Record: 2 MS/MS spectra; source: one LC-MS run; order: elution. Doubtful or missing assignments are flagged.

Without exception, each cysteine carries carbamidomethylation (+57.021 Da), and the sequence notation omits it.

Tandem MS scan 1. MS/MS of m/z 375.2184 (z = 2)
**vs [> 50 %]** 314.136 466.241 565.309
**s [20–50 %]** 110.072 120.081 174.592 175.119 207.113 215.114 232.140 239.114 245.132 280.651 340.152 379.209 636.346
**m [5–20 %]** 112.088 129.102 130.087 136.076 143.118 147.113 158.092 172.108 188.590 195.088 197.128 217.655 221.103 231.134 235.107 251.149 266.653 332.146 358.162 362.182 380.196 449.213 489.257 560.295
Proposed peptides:
1) IAVSGFR - 95%
Error: -1.2 ppm; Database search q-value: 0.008
Assigned peaks: 112.09 immonium R-NH3 | 120.08 immonium F | 158.09 y_1-NH3 | 175.12 y_1 | 362.18 y_3-NH3 | 379.21 y_3 | 449.21 y_4-NH3 | 466.24 y_4 | 565.31 y_5 | 636.35 y_6

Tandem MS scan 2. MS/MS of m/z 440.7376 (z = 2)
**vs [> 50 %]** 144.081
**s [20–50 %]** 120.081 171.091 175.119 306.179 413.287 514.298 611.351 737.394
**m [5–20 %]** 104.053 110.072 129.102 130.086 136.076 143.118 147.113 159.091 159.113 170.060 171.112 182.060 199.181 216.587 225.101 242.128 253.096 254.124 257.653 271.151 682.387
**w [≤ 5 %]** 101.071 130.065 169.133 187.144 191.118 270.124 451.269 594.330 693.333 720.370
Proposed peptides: no peptide assigned

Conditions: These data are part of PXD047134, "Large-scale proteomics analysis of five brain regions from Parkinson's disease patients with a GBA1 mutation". The sample material stems from Homo sapiens. Non-targeted proteomics of post-mortem brain tissue from Parkinson's disease patients with a GBA1 mutation, idiopathic Parkinson's disease patients and matched controls. The study asks how protein levels and pathways differ between these groups across five brain regions. The protease used was trypsin. Spectra were recorded on Q Exactive HF using HCD fragmentation.